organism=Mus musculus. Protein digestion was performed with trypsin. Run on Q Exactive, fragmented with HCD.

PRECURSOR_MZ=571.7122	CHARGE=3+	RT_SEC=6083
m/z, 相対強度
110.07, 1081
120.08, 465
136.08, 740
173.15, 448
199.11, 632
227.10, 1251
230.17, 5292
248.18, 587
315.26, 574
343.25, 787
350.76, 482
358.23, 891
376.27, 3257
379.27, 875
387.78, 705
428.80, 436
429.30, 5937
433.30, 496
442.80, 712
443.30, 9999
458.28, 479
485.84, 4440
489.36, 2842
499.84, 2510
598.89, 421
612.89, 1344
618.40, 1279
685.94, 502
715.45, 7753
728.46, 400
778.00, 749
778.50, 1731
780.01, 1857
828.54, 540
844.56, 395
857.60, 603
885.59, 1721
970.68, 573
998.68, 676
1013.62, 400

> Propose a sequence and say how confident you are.
1. [TMT6plex]-LK[TMT6plex]GQIPEIK[TMT6plex] 99%

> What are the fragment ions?
internal-PE-28 (199.11); internal-PE (227.10); tag ion (230.17); a1 (315.26); b1 (343.25); b2^2 (350.76); y4^2 (358.23); y1 (376.27); b3^2 (379.27); b4^2 (443.30); y2 (489.36); b5^2 (499.84); b7^2 (612.89); y3 (618.40); y8^2 (685.94); y4 (715.45); y5 (828.54); a4 (857.60); b4 (885.59); a5 (970.68); b5 (998.68); y7 (1013.62)

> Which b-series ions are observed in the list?
b1, b2, b3, b4, b5 and b7.

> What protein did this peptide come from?
Prefoldin subunit 3 (Vbp1, P61759), residues 73 to 81.

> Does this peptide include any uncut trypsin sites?
Yes: after K2 (1 in all).

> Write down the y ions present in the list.
y1, y2, y3, y4, y5, y7 and y8.